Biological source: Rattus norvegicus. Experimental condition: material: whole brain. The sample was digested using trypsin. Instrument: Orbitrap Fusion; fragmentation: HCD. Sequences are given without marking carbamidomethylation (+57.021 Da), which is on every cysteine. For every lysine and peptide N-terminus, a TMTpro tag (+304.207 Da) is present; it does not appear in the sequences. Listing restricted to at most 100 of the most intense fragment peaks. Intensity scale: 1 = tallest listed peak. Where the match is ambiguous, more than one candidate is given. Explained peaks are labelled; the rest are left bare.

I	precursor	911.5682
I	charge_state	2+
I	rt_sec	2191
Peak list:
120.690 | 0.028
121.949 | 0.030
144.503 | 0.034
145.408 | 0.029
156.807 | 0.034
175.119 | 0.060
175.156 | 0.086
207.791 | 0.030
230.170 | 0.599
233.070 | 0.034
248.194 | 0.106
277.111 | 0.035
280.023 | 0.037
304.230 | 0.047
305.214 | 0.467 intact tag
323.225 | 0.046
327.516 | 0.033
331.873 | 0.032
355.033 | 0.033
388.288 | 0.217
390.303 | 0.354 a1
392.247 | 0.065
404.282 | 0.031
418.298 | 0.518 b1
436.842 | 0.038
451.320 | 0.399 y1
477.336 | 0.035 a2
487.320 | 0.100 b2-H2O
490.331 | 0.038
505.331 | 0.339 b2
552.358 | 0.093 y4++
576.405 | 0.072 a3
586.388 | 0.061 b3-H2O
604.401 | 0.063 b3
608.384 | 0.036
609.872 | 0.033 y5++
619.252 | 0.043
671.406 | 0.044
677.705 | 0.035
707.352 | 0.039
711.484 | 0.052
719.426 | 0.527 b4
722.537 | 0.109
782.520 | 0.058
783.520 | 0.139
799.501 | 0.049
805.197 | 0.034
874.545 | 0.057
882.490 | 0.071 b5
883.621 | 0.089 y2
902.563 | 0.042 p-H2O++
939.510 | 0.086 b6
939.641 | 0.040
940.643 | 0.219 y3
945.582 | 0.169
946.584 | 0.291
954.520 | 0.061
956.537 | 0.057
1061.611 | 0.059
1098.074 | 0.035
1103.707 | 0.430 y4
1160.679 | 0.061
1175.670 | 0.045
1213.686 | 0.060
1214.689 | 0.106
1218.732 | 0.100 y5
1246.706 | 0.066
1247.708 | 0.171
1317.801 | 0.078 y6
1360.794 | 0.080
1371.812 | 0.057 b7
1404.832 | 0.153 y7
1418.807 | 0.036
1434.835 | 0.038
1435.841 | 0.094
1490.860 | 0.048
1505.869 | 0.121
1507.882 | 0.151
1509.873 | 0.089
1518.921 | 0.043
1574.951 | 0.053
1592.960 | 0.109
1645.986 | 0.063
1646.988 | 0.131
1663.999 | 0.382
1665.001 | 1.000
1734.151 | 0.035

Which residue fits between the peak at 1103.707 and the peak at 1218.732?
The interval measures 115.025 and matches aspartate (D), residue mass 115.027.

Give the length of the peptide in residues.
The peptide has 8 residues.

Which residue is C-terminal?
The residue is lysine (K).

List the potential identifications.
1. LSVDYGKK (99%)

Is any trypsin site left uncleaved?
1, after K7.

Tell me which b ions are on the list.
b1, b2, b3, b4, b5, b6 and b7.